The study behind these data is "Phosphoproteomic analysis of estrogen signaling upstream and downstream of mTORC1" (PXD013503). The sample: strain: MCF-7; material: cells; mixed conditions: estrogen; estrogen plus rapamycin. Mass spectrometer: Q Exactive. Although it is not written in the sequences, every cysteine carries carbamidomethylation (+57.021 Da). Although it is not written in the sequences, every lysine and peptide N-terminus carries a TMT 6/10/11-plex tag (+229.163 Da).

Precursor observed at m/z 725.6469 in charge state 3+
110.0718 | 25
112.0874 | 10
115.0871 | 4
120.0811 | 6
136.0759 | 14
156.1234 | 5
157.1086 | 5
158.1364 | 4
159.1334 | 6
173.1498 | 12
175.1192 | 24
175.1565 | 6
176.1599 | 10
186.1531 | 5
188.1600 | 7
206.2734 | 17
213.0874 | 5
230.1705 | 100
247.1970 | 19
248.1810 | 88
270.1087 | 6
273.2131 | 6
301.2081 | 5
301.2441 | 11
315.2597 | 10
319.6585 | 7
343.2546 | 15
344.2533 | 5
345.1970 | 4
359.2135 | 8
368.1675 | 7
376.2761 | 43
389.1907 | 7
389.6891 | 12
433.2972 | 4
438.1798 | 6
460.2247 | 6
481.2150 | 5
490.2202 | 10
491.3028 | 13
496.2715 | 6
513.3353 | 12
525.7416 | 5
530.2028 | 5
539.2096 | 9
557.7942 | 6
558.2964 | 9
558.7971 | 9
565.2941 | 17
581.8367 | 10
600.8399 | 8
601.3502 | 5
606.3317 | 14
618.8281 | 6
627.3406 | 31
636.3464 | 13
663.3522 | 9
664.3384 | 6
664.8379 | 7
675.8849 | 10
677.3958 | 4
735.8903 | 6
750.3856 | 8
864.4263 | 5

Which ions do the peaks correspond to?
| m/z | ion |
|---|---|
| 376.2761 | y(1) |
| 491.3028 | y(2) |
| 606.3317 | y(3) |
| 663.3522 | y(4) |
| 750.3856 | y(5) |
| 864.4263 | y(6) |
| 359.2135 | b(1) |
| 496.2715 | b(2) |
| 438.1798 | b(5)++ |
| 539.2096 | b(7)++ |
| 565.2941 | b(3)-H3PO4 |
| 389.1907 | b(5)-H3PO4++ |
| 490.2202 | b(7)-H3PO4++ |
| 530.2028 | b(7)-H2O++ |
| 525.7416 | b(8)-H3PO4++ |
| 110.0718 | imm H |
| 136.0759 | imm Y |
| 230.1705 | intact tag |

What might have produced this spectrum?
{"EHS[Phospho]PDSDAYNSGDDK": "almost certain, 99%"}

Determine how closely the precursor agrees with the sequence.
Compared with the calculated m/z (725.6475), the error amounts to -0.8 ppm.